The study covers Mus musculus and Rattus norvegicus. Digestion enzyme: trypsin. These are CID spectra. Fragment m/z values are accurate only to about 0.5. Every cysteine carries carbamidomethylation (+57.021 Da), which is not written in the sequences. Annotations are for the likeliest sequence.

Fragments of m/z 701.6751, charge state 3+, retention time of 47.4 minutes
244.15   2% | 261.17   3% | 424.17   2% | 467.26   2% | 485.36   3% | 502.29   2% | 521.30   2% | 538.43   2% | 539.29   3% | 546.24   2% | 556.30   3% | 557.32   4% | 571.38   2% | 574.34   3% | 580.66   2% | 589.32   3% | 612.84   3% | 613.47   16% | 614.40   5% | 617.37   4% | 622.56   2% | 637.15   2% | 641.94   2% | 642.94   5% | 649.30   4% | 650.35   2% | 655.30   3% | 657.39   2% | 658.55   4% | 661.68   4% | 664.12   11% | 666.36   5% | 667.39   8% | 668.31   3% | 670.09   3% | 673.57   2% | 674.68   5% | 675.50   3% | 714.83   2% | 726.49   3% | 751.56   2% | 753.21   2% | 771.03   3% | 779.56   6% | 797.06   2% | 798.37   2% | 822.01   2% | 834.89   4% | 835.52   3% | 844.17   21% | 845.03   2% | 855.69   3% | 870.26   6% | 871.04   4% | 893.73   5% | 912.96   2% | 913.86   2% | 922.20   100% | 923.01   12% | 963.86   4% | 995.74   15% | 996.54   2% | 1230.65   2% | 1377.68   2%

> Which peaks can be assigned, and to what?
y5	613.47
y6 +I	726.49
y7 +E	855.69
y12^2	714.83
y13^2 +E	779.56
y14^2 +E	844.17
y15^2 +V	893.73
y16^2 +G	922.20
y17^2 +M[Oxidation]	995.74
y17^3	664.12
b2 +IM[Oxidation]	261.17
y5+i	614.40

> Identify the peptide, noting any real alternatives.
IM[Oxidation]GVEEADEEEEIPQLKK, probability 0.99

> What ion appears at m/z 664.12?
The ion observed at m/z 664.12 is y17^3. It represents the last 17 residues (MGVEEADEEEEIPQLKK), charge 3+.

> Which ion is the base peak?
The identity of the m/z 922.20 peak is y16^2: the last 16 residues (GVEEADEEEEIPQLKK), charge 2+.

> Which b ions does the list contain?
b2.

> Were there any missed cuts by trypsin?
Missed cleavages: 1; C-terminal to K17.